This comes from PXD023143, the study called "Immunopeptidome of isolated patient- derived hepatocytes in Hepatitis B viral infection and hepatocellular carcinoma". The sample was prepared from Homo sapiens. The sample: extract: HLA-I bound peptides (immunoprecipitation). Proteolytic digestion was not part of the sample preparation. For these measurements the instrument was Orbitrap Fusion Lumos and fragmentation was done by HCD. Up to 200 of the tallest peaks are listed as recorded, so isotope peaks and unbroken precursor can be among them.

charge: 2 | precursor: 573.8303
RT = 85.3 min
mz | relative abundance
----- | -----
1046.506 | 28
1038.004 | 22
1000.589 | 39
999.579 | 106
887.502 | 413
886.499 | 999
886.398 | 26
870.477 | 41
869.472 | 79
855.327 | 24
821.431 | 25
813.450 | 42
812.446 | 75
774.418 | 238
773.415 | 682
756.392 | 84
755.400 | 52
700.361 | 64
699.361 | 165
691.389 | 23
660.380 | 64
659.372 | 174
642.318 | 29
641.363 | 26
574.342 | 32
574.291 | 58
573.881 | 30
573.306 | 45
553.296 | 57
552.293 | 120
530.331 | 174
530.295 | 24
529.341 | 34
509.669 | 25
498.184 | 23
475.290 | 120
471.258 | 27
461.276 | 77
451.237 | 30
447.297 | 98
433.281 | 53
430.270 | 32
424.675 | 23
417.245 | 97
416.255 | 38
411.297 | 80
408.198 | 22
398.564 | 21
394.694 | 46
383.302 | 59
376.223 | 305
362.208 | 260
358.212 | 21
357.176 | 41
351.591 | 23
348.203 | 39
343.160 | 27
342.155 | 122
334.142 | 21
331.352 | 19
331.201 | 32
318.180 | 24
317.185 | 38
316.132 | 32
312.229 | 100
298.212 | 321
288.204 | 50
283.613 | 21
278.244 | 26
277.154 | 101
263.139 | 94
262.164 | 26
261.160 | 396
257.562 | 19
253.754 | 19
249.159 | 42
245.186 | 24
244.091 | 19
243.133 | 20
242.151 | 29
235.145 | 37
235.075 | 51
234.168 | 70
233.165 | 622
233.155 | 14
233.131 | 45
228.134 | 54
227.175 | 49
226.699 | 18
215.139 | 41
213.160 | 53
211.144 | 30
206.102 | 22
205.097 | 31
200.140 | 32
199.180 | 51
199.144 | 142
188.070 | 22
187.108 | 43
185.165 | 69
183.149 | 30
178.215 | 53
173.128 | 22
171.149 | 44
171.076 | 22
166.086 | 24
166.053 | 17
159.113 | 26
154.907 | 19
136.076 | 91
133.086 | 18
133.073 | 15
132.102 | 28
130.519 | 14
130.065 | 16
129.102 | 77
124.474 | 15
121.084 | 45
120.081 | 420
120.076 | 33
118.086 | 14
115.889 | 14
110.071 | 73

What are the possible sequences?
FLLNELERL
Conf.: 99%

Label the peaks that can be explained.
132.102 y1, 288.204 y2, 417.245 y3, 530.331 y4, 659.372 y5, 773.415 y6, 886.499 y7, 999.579 y8, 261.160 b2, 641.363 y5-H2O, 755.400 y6-H2O, 756.392 y6-NH3, 869.472 y7-NH3, 471.258 b4-NH3, 233.165 a2, 199.180 internal LL-CO, 200.140 internal LN-CO, 215.139 internal EL-CO, 227.175 internal LL, 228.134 internal LN, 243.133 internal EL, 244.091 internal NE, 357.176 internal LNE, 120.081 imm. F, 121.084 imm. F iso1, 234.168 a2 iso1, 262.164 b2 iso1, 660.380 y5 iso1, 774.418 y6 iso1, 870.477 y7-NH3 iso1, 887.502 y7 iso1, 1000.589 y8 iso1

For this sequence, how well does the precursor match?
The theoretical value, m/z 573.8295, yields a relative error of +1.4 ppm.

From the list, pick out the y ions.
y1, y2, y3, y4, y5, y6, y7 and y8.

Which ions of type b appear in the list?
b2.

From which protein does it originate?
Cysteine sulfinic acid decarboxylase (CSAD, Q9Y600), residues 481 to 489.